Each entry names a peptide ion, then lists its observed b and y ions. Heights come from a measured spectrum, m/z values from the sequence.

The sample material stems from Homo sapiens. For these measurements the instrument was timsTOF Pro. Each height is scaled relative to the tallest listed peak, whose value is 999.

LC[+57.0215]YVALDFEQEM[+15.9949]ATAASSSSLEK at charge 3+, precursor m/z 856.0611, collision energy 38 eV
274.122 Th, 999 (b2)
437.185 Th, 514 (b3)
536.254 Th, 390 (b4)
563.304 Th, 438 (y5)
607.291 Th, 585 (b5)
650.336 Th, 284 (y6)
720.375 Th, 343 (b6)
737.368 Th, 686 (y7)
808.405 Th, 751 (y8)
835.402 Th, 53 (b7)
879.442 Th, 372 (y9)
980.490 Th, 438 (y10)
1051.527 Th, 408 (y11)
1198.562 Th, 573 (y12)
1327.605 Th, 53 (y13)

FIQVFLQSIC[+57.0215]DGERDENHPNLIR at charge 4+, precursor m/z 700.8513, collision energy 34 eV
261.160 Th, 619 (b2)
389.218 Th, 600 (b3)
488.287 Th, 512 (b4)
515.330 Th, 999 (y4)
612.383 Th, 746 (y5)
635.355 Th, 594 (b5)
725.363 Th, 228 (y12²⁺)
749.442 Th, 253 (y6)
862.892 Th, 816 (y14²⁺)
919.434 Th, 443 (y15²⁺)
962.950 Th, 436 (y16²⁺)
963.530 Th, 392 (b8)
1026.979 Th, 461 (y17²⁺)
1083.521 Th, 664 (y18²⁺)
1107.554 Th, 303 (y9)
1157.056 Th, 557 (y19²⁺)

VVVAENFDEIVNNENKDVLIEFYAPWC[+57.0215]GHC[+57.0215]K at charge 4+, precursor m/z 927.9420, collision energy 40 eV
298.213 Th, 539 (b3)
444.202 Th, 602 (y3)
472.697 Th, 829 (y7²⁺)
508.215 Th, 439 (y8²⁺)
589.747 Th, 716 (y9²⁺)
612.335 Th, 198 (b6)
661.254 Th, 503 (y5)
663.281 Th, 921 (y10²⁺)
727.803 Th, 567 (y11²⁺)
944.387 Th, 949 (y7)
965.463 Th, 453 (b17²⁺)
1015.424 Th, 999 (y8)
1116.557 Th, 453 (b10)
1178.487 Th, 659 (y9)
1190.546 Th, 446 (y19²⁺)
1567.682 Th, 269 (y12)

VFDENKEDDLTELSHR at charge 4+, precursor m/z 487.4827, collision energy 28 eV
399.210 Th, 505 (y3)
512.294 Th, 999 (y4)
641.337 Th, 854 (y5)
671.833 Th, 618 (y11²⁺)
742.384 Th, 473 (y6)
850.890 Th, 612 (y14²⁺)
855.468 Th, 467 (y7)
1092.448 Th, 124 (b9)